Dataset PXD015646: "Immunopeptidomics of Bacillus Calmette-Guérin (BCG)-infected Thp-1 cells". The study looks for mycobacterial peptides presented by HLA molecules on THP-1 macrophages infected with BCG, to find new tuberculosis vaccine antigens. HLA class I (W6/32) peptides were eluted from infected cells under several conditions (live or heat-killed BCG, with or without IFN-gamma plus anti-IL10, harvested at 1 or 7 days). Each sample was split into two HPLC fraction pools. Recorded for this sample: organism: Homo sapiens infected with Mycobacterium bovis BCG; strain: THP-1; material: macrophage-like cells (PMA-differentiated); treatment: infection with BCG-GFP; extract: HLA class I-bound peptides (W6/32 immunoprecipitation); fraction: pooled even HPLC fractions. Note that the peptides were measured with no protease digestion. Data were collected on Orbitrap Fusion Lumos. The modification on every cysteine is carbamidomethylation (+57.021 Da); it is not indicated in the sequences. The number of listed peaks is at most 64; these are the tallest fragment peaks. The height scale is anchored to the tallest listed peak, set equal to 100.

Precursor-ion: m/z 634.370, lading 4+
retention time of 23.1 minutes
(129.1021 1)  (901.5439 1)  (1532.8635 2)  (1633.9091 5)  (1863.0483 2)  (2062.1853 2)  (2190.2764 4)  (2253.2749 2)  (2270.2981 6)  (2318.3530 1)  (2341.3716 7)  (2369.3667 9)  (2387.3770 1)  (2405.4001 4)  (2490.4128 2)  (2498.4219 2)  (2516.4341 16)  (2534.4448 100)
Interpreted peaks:
901.5439	b8
1532.8635	y13
1633.9091	y14
1863.0483	y16
2062.1853	y18
2190.2764	y19
2253.2749	b20-NH3
2270.2981	b20
2318.3530	y20
2341.3716	a21
2369.3667	b21
2387.3770	y21-H2O
2405.4001	y21
2534.4448	precursor
Candidate sequences: {"[Acetyl]-SSKKAKTKTTKKRPQRATSNVF": "probable, 90%"}
Mods: acetylation on the N-terminus
Theoretical neutral mass: 2533.4453 Da
Protein match: Myosin regulatory light chain 12B (MYL12B, O14950)
Residues: 2-23
Observed mass: 2533.451 Da